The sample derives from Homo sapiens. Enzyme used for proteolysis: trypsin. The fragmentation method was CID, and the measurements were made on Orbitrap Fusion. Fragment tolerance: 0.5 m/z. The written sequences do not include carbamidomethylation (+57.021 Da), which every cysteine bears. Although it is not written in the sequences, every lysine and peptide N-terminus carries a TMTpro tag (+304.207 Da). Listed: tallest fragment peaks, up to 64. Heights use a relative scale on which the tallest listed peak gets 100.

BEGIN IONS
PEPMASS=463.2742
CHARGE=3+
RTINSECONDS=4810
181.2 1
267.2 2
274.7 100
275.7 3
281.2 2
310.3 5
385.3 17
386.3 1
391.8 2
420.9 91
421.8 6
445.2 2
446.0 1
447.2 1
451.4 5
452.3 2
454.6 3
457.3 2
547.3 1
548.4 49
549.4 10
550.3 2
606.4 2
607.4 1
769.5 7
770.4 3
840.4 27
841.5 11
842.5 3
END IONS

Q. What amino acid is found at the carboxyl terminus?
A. It is lysine (K).

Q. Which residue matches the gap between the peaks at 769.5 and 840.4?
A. The interval measures 70.9 and matches alanine (A), residue mass 71.0.

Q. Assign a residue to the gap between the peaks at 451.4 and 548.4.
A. The interval measures 97.0 and matches proline (P), residue mass 97.1.

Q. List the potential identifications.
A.
1. ATEYAPK 0.95

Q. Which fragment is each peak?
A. y_1 = 451.4 | y_2 = 548.4 | y_2++ = 274.7 | y_3++ = 310.3 | b_3 = 606.4 | b_4 = 769.5 | b_4++ = 385.3 | b_5 = 840.4 | b_5++ = 420.9 | y_1 isotope = 452.3 | y_2 isotope = 549.4 | b_3 isotope = 607.4 | b_4 isotope = 770.4 | b_5 isotope = 841.5

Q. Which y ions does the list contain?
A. y1, y2 and y3.

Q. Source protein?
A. Small ribosomal subunit protein mS31 (MRPS31, Q92665), residues 139 to 145.